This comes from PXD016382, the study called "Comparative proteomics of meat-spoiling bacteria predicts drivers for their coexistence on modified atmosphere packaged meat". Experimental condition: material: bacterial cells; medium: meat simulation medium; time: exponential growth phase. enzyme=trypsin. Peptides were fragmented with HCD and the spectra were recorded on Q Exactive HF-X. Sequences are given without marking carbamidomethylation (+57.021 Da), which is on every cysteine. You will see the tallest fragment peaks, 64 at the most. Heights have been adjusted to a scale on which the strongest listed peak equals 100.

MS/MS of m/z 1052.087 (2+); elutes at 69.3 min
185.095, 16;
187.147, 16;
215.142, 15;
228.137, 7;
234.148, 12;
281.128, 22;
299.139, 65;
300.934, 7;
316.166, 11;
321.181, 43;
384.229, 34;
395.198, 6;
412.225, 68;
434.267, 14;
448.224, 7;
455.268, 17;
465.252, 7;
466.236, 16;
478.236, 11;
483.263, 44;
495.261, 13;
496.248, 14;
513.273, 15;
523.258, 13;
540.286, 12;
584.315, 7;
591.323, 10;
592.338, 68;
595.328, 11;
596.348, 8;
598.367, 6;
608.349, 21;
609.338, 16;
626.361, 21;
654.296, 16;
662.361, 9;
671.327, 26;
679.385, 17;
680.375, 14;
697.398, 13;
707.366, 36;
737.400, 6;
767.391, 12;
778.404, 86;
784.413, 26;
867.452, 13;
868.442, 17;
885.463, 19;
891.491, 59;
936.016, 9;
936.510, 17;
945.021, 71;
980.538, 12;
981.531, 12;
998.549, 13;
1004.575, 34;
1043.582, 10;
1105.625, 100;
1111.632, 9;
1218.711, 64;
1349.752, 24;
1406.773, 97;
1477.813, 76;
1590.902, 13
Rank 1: LTPSNLAGMITLIADGTISSK, 99%
Intensity explained: 83% | Cleavages seen: 15 of 20 | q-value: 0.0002 | From protein: Aspartyl/glutamyl-tRNA(Asn/Gln) amidotransferase subunit B (gatB, A0A2R7ZYQ8) | Protein positions: 365-385 | Organism: Carnobacterium divergens | Precursor neutral mass: 2102.159 Da
Fragment assignments: 234.148: y2 +SK, 321.181: y3 +S, 434.267: y4 +I, 592.338: y6 +GT, 707.366: y7 +D, 778.404: y8 +A, 891.491: y9 +I, 1004.575: y10 +L, 1105.625: y11 +T, 1218.711: y12 +I, 1349.752: y13 +M, 1406.773: y14 +G, 1477.813: y15 +A, 1590.902: y16 +L, 945.021: y19^2 +PSN, 215.142: b2 +LT, 513.273: b5 +PSN, 626.361: b6 +L, 697.398: b7 +A, 885.463: b9 +GM, 998.549: b10 +I, 936.016: y19-H2O^2, 936.510: y19-NH3^2, 495.261: b5-H2O, 496.248: b5-NH3, 608.349: b6-H2O, 609.338: b6-NH3, 679.385: b7-H2O, 680.375: b7-NH3, 737.400: b8-NH3, 867.452: b9-H2O, 868.442: b9-NH3, 980.538: b10-H2O, 187.147: a2, 598.367: a6, 1043.582: prec-NH3^2, 185.095: internal PS, 228.137: internal NL, 281.128: internal PSN-H2O, 299.139: internal PSN, 412.225: internal PSNL, 483.263: internal PSNLA, 540.286: internal PSNLAG